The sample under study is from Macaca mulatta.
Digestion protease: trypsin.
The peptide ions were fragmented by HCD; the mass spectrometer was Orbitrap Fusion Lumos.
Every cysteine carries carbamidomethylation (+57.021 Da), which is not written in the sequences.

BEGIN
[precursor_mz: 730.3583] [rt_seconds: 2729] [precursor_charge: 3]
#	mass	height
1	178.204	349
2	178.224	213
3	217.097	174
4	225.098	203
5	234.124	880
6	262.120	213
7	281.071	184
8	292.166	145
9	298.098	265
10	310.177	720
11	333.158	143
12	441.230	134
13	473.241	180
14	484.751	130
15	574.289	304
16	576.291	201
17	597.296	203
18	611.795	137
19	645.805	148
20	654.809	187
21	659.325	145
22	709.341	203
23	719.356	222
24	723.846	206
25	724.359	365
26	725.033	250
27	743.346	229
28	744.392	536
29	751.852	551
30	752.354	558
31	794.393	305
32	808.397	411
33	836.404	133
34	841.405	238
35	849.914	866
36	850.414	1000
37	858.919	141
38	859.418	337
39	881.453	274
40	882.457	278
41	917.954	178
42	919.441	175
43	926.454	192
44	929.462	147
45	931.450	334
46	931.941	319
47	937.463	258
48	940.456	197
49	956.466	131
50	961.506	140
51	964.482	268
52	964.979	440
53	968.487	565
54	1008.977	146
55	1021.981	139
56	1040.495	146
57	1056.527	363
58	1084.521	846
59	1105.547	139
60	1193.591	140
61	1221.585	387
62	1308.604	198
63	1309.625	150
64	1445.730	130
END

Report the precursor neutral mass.
(m/z − 1.00728) × 3 = 2188.053 Da.

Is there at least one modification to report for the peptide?
None to report.

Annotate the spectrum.
  310.177 y2 +YK
  473.241 y3 +Y
  574.289 y4 +T
  744.392 y6 +GI
  881.453 y7 +H
  441.230 y7^2+
  968.487 y8 +S
  484.751 y8^2+
  1105.547 y9 +H
  964.482 y16^2+
  262.120 b2 +NF
  333.158 b3 +A
  576.291 b5 +SR
  836.404 b7 +PY
  937.463 b8 +T
  1084.521 b9 +F
  1221.585 b10 +H
  1308.604 b11 +S
  654.809 b11^2+
  751.852 b13^2+ +HG
  808.397 b14^2+ +I
  858.919 b15^2+ +T
  940.456 b16^2+ +Y
  1021.981 b17^2+ +Y
  292.166 y2-H2O
  919.441 b8-H2O
  645.805 b11-H2O^2+
  743.346 b13-NH3^2+
  849.914 b15-H2O^2+
  850.414 b15-NH3^2+
  931.450 b16-H2O^2+
  931.941 b16-NH3^2+
  234.124 a2
  1056.527 a9
  1193.591 a10
  724.359 p-H2O^3+
  225.098 int HS
  752.354 b13^2+ isotope
  882.457 y7 isotope
  964.979 y16^2+ isotope

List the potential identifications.
NFASRPYTFHSHGITYYK, 99%

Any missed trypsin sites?
There are none.